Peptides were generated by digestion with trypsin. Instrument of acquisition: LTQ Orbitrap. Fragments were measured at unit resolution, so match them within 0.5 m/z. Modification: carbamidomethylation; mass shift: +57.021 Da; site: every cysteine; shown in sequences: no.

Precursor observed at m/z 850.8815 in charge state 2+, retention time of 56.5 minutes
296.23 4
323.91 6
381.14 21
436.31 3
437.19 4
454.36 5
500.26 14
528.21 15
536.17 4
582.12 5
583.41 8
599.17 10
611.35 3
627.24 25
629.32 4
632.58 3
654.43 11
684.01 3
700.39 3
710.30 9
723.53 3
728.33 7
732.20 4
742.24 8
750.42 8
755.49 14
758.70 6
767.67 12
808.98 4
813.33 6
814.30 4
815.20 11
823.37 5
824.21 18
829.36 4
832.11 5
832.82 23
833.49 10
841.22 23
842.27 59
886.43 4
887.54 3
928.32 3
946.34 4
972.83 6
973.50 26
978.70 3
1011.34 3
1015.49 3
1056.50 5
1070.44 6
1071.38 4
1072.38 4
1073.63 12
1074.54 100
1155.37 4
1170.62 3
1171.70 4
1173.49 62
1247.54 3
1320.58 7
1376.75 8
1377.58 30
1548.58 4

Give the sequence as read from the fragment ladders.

The precursor's neutral mass is 1699.748 Da, given m/z 850.8815 and charge 2+.

The y series goes from the C-terminus, and its starting value is water plus a proton (19.018):
y 454.36: +435.34 = an unassigned stretch
y 583.41: +129.05 = E
y 654.43: +71.02 = A
y 755.49: +101.06 = T
y 973.50: +218.01 = a gap (could be A + F, or A + M(+15.99), or M + S, in either order)
y 1074.54: +101.04 = T
y 1173.49: +98.95 = V
y 1320.58: +147.09 = F
y 1377.58: +57.00 = G
Interval from the last y ion to the full peptide (MH+): 323.18 = a gap (could be C(+57.02) + Y, or H + W, in either order)

b ladder, read from the N-terminal end, beginning with a proton (1.007):
b 381.14: +380.13 = an unassigned stretch
b 528.21: +147.07 = F
b 627.24: +99.03 = V
b 728.33: +101.09 = T
b 946.34: +218.01 = a gap (could be A + F, or A + M(+15.99), or M + S, in either order)
b 1247.54: +301.20 = a gap (could be D + W, in either order)
b 1376.75: +129.21 = E
b 1548.58: +171.83 = a gap (could be A + T, or D + G, in either order)
Taking water and the last b ion from MH+ leaves 134.17 = an unassigned stretch

Together the steps give [323.18 Da]GFVT[218.01 Da]TAEE[171.83 Da][134.17 Da], with each open stretch written as its mass.

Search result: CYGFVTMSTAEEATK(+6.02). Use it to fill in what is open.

C(+57.02)Y weighs 323.094, for the gap of 323.18.
MS weighs 218.073, for the gap of 218.01.
AT weighs 172.085, for the gap of 171.83.
K(+6.02) weighs 134.115, for the gap of 134.17.
The peptide's calculated mass is 1699.753 Da.

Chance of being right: 99%
Fragment annotation:
296.23 a2
381.14 b3
436.31 y4-H2O
437.19 y4-NH3
454.36 y4
500.26 a4
528.21 b4
583.41 y5
599.17 a5
627.24 b5
654.43 y6
700.39 a6
710.30 b6-H2O
728.33 b6
755.49 y7
841.22 b7-H2O
928.32 b8-H2O
946.34 b8
973.50 y9
1056.50 y10-H2O
1074.54 y10
1173.49 y11
1247.54 b11
1320.58 y12
1376.75 b12
1377.58 y13
1548.58 b14